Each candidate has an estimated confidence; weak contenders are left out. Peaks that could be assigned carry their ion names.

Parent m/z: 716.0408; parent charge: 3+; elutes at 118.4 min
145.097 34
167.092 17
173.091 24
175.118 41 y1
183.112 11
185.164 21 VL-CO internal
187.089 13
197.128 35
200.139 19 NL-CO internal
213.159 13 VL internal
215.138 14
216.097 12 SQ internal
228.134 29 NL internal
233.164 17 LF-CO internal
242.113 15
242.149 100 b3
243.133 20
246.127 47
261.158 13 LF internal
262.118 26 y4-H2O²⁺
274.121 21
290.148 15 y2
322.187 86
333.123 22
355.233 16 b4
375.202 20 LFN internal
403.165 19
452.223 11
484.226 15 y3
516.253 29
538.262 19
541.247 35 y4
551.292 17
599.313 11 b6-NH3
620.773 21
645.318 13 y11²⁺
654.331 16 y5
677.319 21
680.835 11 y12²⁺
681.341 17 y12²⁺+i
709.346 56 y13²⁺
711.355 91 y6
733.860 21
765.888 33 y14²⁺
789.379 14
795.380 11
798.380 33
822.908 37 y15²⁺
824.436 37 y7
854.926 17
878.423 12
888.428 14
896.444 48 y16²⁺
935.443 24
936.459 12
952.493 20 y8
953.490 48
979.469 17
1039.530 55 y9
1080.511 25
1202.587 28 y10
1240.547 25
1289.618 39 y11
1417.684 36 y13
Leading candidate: AAVLFNLGASYSQIGLGH[Carbamidomethyl]DR, high
Intensity explained: 55%
Organism: Arabidopsis thaliana
Measured neutral mass: 2145.101 Da

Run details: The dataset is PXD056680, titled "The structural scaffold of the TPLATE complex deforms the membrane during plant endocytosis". In terms of species, the sample is from Arabidopsis thaliana. The study determines the structure and flexibility of the plant TPLATE endocytic complex by integrative structural approaches including crosslinking mass spectrometry. Protease: trypsin.